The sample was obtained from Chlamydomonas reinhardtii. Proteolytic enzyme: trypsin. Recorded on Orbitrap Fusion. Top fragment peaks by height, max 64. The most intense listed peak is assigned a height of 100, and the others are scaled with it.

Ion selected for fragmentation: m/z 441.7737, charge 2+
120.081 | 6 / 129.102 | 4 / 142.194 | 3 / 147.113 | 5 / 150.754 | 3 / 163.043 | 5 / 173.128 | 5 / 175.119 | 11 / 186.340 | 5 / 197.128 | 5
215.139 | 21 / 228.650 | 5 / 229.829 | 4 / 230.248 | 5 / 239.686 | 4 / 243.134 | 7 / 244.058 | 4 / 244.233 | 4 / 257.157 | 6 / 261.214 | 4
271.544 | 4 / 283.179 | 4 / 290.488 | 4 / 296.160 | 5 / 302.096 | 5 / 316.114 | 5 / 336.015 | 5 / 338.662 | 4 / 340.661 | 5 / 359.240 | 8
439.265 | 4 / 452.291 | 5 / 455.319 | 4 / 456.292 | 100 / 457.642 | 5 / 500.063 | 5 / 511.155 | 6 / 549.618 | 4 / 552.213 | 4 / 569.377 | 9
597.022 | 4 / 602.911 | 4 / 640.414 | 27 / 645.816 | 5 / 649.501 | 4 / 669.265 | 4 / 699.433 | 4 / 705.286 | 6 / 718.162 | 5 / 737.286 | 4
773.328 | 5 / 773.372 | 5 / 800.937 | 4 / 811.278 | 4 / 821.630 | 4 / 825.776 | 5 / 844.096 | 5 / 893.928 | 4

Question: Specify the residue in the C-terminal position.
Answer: Arginine, R.

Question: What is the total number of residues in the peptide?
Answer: 8 residues in total.

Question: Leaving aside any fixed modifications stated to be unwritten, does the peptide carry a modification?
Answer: No reportable modification.

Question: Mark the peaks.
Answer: y1 +R at 175.119 | y3 +LA at 359.240 | y4 +P at 456.292 | y4++ at 228.650 | y5 +L at 569.377 | y6 +A at 640.414 | b2 +EL at 243.134 | y4-NH3 at 439.265 | b3-H2O at 296.160 | a2 at 215.139

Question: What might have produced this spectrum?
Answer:
1. ELALPLAR	very high, 99%

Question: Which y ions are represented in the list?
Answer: y1, y3, y4, y5 and y6.